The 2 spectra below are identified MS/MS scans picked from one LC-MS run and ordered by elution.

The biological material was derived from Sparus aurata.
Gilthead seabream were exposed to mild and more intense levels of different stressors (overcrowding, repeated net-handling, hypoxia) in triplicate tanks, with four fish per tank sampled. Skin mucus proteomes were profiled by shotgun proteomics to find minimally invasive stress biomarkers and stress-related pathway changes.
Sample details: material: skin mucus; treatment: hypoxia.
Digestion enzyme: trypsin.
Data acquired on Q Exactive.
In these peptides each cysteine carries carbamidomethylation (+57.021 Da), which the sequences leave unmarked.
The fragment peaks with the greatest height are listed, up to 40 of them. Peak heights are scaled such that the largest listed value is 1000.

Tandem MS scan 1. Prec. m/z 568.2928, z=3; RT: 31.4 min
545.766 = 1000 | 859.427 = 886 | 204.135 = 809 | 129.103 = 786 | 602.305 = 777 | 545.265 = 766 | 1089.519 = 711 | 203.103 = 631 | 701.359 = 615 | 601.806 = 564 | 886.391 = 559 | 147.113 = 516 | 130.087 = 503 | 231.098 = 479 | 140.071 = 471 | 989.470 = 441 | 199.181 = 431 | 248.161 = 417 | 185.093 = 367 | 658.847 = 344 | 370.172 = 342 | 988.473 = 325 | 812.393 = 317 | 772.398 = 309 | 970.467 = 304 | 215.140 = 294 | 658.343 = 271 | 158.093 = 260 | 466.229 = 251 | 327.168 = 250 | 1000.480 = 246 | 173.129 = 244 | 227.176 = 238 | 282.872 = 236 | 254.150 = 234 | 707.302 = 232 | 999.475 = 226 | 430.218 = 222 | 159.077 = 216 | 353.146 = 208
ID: ETRLITESAPREDGK picked at isotope +1 (prob. 0.90)
Formula: C70H120N22O27
Matched intensity: 74%
Observed mass: 1701.857 Da (M+1 peak)
Assignments: 147.113: y1, 204.135: y2, 701.359: y6, 772.398: y7, 859.427: y8, 430.218: y8++, 988.473: y9, 1089.519: y10, 545.265: y10++, 601.806: y11++, 658.343: y12++, 231.098: b2, 129.103: y1-H2O, 130.087: y1-NH3, 970.467: y9-H2O, 370.172: b3-NH3, 203.103: a2, 159.077: internal SA, 199.181: internal LI-CO, 215.140: internal IT, 227.176: internal LI, 545.766: y10++ isotope, 602.305: y11++ isotope, 658.847: y12++ isotope, 989.470: y9 isotope

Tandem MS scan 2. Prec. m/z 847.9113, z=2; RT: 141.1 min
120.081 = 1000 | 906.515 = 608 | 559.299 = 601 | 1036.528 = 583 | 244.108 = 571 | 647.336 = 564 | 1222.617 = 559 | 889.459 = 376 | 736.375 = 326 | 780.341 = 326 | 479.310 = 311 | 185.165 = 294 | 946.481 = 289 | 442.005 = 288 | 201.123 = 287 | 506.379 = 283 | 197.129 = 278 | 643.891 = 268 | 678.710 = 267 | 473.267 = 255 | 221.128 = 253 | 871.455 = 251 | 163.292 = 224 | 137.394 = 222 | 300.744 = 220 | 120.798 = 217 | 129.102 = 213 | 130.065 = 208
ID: GWTQWFELSGDGLAK (prob. 0.90)
Formula: C79H111N19O23
Matched intensity: 43%
Observed mass: 1693.808 Da
Assignments: 647.336: y7, 889.459: y9, 1036.528: y10, 1222.617: y11, 244.108: b2, 129.102: y1-H2O, 201.123: y2-NH3, 871.455: y9-H2O, 120.081: immonium F